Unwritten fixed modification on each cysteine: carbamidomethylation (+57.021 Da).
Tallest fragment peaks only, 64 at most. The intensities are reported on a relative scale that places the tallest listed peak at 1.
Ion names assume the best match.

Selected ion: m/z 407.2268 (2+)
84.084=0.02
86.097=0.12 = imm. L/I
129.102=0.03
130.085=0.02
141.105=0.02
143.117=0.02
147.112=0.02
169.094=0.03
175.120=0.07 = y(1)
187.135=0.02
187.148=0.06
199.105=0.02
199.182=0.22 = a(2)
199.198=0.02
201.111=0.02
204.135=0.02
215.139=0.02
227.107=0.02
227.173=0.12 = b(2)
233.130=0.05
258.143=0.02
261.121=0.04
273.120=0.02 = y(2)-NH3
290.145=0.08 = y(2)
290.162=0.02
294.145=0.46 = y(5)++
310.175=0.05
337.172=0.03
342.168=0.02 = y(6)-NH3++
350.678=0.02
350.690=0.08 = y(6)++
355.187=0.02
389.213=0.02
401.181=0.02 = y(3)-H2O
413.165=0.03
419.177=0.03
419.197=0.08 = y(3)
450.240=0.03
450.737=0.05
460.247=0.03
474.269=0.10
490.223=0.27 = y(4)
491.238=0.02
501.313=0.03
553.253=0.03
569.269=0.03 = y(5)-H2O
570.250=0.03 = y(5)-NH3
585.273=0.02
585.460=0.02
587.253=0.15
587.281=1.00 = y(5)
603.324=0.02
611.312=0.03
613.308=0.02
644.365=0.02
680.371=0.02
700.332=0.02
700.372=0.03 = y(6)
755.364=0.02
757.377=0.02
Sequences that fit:
#1 ILPAEDR - near certain
Elemental formula: C35H60N10O12
Mass error: -0.2 ppm
Share of listed intensity explained: 67%
Cleavages seen: 6 of 6
Source protein: PALM2-AKAP2 fusion protein (PALM2AKAP2, Q9Y2D5)
Residues: 874-880
Taxon: Homo sapiens

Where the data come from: The sample was taken from Homo sapiens. Proteins were proteolysed with trypsin. Mass spectrometer: TripleTOF 5600.